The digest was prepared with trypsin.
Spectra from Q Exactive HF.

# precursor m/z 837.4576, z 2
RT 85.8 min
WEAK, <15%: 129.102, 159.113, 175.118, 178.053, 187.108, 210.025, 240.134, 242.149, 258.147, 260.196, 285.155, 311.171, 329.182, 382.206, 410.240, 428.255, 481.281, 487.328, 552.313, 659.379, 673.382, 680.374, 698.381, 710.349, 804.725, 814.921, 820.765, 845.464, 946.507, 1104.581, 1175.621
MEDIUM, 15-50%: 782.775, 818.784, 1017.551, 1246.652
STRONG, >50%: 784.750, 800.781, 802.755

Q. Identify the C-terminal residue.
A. The residue is lysine (K).

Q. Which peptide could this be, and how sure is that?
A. SVAAVAASATTAGEGAVLK
How sure: 99%

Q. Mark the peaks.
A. 129.10 -> y1-H2O | 159.11 -> a2 | 187.11 -> b2 | 240.13 -> b3-H2O | 242.15 -> VAA internal | 258.15 -> b3 | 260.20 -> y2 | 311.17 -> b4-H2O | 329.18 -> b4 | 410.24 -> b5-H2O | 428.26 -> b5 | 481.28 -> b6-H2O | 487.33 -> y5 | 552.31 -> b7-H2O | 673.38 -> y7 | 845.46 -> y9 | 946.51 -> y10 | 1017.55 -> y11 | 1104.58 -> y12 | 1175.62 -> y13 | 1246.65 -> y14

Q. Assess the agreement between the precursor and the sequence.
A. m/z calculated: 837.4571. Resulting error: +0.6 ppm.

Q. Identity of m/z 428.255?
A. The ion b5 gives the peak at m/z 428.255; it corresponds to the first 5 residues (SVAAV), charge 1+.

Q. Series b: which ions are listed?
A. b2, b3, b4 and b5.

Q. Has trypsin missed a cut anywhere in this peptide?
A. Missed cleavages: none.